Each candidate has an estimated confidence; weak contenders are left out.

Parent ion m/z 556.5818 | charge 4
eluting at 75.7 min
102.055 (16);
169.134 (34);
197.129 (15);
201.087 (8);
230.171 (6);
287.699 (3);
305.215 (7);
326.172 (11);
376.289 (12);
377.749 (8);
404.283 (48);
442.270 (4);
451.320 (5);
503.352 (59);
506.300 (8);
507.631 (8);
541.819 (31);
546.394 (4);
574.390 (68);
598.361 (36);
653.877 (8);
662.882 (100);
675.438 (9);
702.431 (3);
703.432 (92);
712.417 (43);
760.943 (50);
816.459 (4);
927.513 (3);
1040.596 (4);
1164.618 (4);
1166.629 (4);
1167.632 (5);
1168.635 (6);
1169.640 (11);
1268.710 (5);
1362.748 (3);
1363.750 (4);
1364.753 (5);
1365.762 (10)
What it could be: {"[TMTpro]-VVAEPVELAQEFRK[TMTpro]": "secure"}
Modifications: a TMTpro tag on the N-terminus and a TMTpro tag on K14
Theoretical neutral mass: 2222.2920 Da
Precursor error: +2.7 ppm
Matched intensity: 90%
Backbone bonds with an ion: 12 of 13
From protein: NADH dehydrogenase [ubiquinone] iron-sulfur protein 3, mitochondrial (Ndufs3, Q9DCT2)
Position in protein: 218-231
Measured neutral mass: 2222.298 Da
Stretches of unproven order: F12-R13
Ion assignments: 102.055 [imm(E)], 169.134 [internal PV-28], 197.129 [internal PV], 201.087 [internal AE], 305.215 [cleaved tag], 326.172 [internal EPV], 376.289 [a1], 377.749 [y3(2+)], 404.283 [b1], 442.270 [y4(2+)], 451.320 [y1], 503.352 [b2], 506.300 [y5(2+)], 507.631 [y10(3+)], 541.819 [y6(2+)], 546.394 [a3], 574.390 [b3], 598.361 [y7(2+)], 653.877 [y8-18(2+)], 662.882 [y8(2+)], 675.438 [a4], 703.432 [b4], 712.417 [y9(2+)], 760.943 [y10(2+)], 816.459 [y11-18(2+)]

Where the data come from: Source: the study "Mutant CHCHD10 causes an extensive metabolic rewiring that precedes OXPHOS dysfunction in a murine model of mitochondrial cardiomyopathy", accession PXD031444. The specimen is from Mus musculus. The protein sample was treated with trypsin for digestion. The peptide ions were fragmented by HCD; the mass spectrometer was Orbitrap Fusion Lumos.